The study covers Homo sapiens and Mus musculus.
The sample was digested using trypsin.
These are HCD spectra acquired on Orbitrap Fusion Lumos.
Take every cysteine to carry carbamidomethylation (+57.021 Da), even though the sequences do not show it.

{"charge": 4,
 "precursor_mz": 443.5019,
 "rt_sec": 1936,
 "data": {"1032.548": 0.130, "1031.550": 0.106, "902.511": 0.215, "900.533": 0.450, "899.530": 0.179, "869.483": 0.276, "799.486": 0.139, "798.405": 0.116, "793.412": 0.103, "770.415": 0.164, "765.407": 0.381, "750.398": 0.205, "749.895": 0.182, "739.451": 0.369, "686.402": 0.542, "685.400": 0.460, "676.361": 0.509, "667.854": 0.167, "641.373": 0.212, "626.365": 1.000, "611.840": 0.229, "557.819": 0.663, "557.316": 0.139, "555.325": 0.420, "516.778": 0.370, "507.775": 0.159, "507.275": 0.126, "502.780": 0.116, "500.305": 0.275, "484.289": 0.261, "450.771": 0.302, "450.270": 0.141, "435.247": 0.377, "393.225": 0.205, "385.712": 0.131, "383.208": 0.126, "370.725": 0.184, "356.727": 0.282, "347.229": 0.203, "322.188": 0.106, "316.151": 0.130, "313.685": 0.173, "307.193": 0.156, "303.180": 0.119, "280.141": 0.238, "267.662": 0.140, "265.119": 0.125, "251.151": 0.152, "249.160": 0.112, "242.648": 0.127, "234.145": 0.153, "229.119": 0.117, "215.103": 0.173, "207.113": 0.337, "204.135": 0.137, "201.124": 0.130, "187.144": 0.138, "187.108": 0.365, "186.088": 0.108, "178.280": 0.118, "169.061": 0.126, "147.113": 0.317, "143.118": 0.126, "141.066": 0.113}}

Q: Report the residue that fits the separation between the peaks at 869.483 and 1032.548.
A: They sit 163.065 apart, and that matches tyrosine (Y) (residue mass 163.063).

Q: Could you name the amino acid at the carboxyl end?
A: It is lysine (K).

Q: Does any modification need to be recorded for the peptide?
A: No modifications to list.

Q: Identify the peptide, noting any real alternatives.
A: RKPSTAVEYLAAHLSK
Confidence: almost certain

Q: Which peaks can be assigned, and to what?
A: 626.365 [y6], 555.325 [y5], 435.247 [b8²⁺], 516.778 [b9²⁺], 739.451 [y7], 147.113 [y1], 869.483 [b8], 484.289 [y4], 280.141 [internal-AAH], 902.511 [y8], 641.373 [b6], 393.225 [internal-LAAH], 347.229 [y3], 370.725 [b7²⁺], 313.685 [y6²⁺], 507.775 [b9-H2O²⁺], 234.145 [y2], 1032.548 [b9], 242.648 [y4²⁺], 507.275 [y9-H2O²⁺], 322.188 [internal-AHL], 1031.550 [y9]

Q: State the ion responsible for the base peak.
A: m/z 626.365 is y6: the last 6 residues (AAHLSK), charge 1+.

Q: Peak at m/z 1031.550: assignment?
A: You are looking at y9 at m/z 1031.550, which corresponds to the last 9 residues (EYLAAHLSK), charge 1+.